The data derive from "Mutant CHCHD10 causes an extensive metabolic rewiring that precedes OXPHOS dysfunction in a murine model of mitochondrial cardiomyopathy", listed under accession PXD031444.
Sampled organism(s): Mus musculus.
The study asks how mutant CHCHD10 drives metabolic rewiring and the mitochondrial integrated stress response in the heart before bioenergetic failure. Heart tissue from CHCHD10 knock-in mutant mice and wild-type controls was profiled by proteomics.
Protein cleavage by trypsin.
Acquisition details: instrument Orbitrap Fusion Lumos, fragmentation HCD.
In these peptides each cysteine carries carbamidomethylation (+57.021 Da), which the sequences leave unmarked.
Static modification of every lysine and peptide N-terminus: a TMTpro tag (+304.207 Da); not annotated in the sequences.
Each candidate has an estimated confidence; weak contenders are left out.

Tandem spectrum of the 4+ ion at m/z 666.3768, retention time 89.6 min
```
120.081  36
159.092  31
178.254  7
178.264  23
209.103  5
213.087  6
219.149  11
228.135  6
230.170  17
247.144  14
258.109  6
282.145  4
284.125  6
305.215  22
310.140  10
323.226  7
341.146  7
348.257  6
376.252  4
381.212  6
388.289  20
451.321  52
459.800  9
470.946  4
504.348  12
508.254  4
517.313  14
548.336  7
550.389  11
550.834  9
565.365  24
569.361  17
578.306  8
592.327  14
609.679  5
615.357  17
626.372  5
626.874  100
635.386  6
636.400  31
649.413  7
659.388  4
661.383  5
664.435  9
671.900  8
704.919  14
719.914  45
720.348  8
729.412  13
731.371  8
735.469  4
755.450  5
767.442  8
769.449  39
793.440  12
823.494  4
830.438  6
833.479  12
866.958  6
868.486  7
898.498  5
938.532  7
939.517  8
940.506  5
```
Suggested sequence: ATDLKDWVQETMAKN
Posterior probability: 0.99
Alternative assignments: -
Modified residues: only the fixed ones | Molecular formula: C99[13C]21H195N23[15N]6O35S | Error: +6.1 ppm | Matched intensity: 48% | Backbone bonds with an ion: 11 of 14 | Protein match: Haptoglobin (Hp, Q61646) | Residues: 333-347
Annotation: 565.365 is y2; 636.400 is y3; 767.442 is y4; 868.486 is y5; 376.252 is b1; 592.327 is b3; 569.361 is b5(2+); 626.874 is b6(2+); 719.914 is b7(2+); 769.449 is b8(2+); 833.479 is b9(2+); 548.336 is y2-NH3; 939.517 is b11-H2O(2+); 348.257 is a1; 228.135 is internal VQ; 258.109 is internal QE; 504.348 is internal AK; 635.386 is internal MAK; 159.092 is imm. W; 305.215 is tag ion